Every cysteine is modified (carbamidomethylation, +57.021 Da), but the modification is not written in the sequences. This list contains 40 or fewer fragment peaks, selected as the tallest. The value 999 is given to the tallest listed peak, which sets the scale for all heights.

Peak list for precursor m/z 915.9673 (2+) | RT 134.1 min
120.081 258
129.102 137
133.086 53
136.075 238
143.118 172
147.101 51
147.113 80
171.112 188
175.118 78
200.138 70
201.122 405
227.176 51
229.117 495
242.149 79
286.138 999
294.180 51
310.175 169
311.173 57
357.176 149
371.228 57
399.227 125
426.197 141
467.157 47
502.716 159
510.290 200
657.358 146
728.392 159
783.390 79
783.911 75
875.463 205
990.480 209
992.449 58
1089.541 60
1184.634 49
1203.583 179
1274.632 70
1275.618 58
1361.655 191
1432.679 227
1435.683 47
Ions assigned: 147.113 [y1], 310.175 [y2], 510.290 [y4], 657.358 [y5], 728.392 [y6], 875.463 [y7], 990.480 [y8], 1089.541 [y9], 1203.583 [y10], 1274.632 [y11], 1361.655 [y12], 229.117 [b2], 286.138 [b3], 399.227 [b4], 129.102 [y1-H2O], 201.122 [a2], 371.228 [a4], 143.118 [internal-LG-CO], 171.112 [internal-LG], 242.149 [internal-GLA], 120.081 [immonium F], 136.075 [immonium Y]
Top hit: DLGLASANVDFAFSLYK
Certainty: very strong
Mods: none; Bonds covered: 14 of 16; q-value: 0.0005; Protein's organism: Homo sapiens; Measured neutral mass: 1829.920 Da; Specificity: one end was not made by the enzyme

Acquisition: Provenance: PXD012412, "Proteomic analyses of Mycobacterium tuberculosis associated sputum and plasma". Species in the dataset: Mycobacterium tuberculosis and Homo sapiens. The sample was digested using trypsin. Fragmentation: HCD; instrument: Q Exactive.